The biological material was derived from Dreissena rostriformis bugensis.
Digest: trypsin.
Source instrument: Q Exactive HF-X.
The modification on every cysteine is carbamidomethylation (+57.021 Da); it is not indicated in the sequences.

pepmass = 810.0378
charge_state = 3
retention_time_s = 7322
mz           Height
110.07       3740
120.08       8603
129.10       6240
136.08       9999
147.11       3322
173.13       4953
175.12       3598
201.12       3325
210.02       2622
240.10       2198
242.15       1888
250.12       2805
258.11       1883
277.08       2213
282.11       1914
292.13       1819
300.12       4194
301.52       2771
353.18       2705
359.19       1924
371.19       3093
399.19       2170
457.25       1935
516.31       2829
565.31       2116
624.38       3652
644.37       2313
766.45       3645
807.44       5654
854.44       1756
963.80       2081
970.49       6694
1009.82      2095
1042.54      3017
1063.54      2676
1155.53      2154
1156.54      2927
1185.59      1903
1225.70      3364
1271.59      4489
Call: TEM[+15.9949]EFTFASPSDVYYQAAQVK - 0.90
Calculated monoisotopic mass: 2427.0940 Da
Precursor error: -1.0 ppm
Matched intensity: 40%
Bond coverage: 5 of 20
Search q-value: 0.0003
Protein: F-ATPase delta subunit (DPMN_057212, A0A9D4CUV5)
Protein positions: 37-57
Peak annotations:
y1	147.11
y5	516.31
y6	644.37
y7	807.44
y8	970.49
y1-H2O	129.10
y20-NH3++	1155.53
internal PSD-H2O	282.11
internal PSD	300.12
Imm-F	120.08
Imm-Y	136.08